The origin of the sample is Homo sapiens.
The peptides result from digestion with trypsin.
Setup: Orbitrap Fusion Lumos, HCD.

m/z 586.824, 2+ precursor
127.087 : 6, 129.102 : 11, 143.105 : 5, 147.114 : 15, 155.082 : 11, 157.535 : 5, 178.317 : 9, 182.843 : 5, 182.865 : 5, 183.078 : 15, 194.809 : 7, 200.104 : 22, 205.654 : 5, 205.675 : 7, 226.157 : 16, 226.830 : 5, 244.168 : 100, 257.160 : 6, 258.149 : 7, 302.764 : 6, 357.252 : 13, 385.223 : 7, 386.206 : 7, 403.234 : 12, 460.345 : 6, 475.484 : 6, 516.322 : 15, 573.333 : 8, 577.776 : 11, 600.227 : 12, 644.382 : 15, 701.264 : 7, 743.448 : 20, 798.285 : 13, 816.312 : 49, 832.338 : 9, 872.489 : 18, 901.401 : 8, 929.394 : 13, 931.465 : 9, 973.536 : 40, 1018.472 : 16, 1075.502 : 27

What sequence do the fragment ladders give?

Taking the precursor at m/z 586.824 with its charge of 2+, we get a neutral mass of 1171.633 Da.

y ladder, read from the C-terminal end, beginning with water plus a proton (19.018):
y1 147.114: +128.096 = K
y3 403.234: +256.120 = a mass that would fit Q + Q
y4 516.322: +113.088 = L/I
y5 644.382: +128.060 = Q
y6 743.448: +99.066 = V
y7 872.489: +129.041 = E
y8 973.536: +101.047 = T
MH+ exceeds the last y ion by 199.10, corresponding to a gap (could be A + Q, in either order)

So far the sequence reads <gap 199.10>TEVQL<gap 256.120>K, with masses in place of the unread parts. Read L as L or I.

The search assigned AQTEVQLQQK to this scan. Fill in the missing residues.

AQ weighs 199.096, for the gap of 199.10.
QQ weighs 256.117, for the gap of 256.120.
Peptide mass: 1171.620 Da (calculated).

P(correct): 99%
Fragment assignments:
973.536,y8+
200.104,b2+
743.448,y6+
872.489,y7+
147.114,y1+
183.078,b2-NH3+
516.322,y4+
644.382,y5+
403.234,y3+
129.102,y1-H2O+
386.206,y3-NH3+
385.223,y3-H2O+
258.149,y2-NH3+